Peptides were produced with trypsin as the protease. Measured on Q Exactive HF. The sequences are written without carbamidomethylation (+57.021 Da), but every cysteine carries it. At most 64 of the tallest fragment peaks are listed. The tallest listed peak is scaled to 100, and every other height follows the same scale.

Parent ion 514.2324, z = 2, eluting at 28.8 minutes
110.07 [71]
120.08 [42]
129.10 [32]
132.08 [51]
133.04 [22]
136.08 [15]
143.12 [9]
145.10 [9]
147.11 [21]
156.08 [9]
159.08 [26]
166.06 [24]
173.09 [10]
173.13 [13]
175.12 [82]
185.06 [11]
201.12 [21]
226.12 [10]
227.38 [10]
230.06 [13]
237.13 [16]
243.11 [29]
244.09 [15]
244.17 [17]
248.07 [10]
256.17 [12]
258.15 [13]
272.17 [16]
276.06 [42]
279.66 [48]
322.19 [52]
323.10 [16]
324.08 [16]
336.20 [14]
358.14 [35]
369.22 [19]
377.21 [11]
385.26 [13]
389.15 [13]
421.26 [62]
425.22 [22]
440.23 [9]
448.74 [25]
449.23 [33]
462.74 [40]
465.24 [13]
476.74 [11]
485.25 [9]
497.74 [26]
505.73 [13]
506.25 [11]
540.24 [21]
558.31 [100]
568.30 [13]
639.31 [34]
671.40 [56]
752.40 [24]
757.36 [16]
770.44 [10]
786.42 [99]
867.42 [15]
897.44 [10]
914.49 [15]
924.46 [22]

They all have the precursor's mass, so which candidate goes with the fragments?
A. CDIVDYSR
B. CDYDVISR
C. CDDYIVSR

Final answer: A, CDIVDYSR. For the b and y ions, the match counts are 8 for A, 4 for B and 4 for C.

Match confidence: 90%
Peaks accounted for: y1 (175.12) | b2 (276.06) | y5 (639.31) | y6 (752.40) | y3 (425.22) | a1 (133.04) | y4 (540.24) | imm Y (136.08) | y7 (867.42) | b3 (389.15) | a2 (248.07)